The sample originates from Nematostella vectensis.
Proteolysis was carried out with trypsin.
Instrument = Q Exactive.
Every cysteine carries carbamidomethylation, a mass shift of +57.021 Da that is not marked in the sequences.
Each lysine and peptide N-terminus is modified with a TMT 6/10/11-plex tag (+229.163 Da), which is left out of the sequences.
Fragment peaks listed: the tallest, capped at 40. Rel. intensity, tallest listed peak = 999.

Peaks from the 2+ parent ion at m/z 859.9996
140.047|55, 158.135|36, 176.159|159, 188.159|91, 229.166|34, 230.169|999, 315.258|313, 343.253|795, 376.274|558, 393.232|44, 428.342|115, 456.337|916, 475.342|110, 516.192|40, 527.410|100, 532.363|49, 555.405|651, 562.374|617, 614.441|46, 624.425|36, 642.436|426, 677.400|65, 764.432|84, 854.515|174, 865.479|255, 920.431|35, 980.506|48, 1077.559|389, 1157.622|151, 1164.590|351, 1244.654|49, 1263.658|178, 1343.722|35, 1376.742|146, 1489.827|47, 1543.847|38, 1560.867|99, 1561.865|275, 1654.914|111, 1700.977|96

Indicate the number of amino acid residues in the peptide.
The peptide has 12 residues.

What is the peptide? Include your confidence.
LLVSPDTSDSVK - 0.99

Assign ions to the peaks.
whole tag at 230.169, b2 at 456.337, b1 at 343.253, b3 at 555.405, y3 at 562.374, y1 at 376.274, b4 at 642.436, y8 at 1077.559, y9 at 1164.590, a1 at 315.258, y6 at 865.479, y10 at 1263.658, b6 at 854.515, b9 at 1157.622, y11 at 1376.742, a2 at 428.342, y2 at 475.342, a3 at 527.410, y5 at 764.432, y4 at 677.400, b10 at 1244.654, y7 at 980.506, a4 at 614.441, int. PDTSD at 516.192, b4-H2O at 624.425, b11 at 1343.722

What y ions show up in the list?
y1, y2, y3, y4, y5, y6, y7, y8, y9, y10 and y11.

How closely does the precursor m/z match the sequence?
A theoretical m/z of 860.0007 puts the error at -1.2 ppm.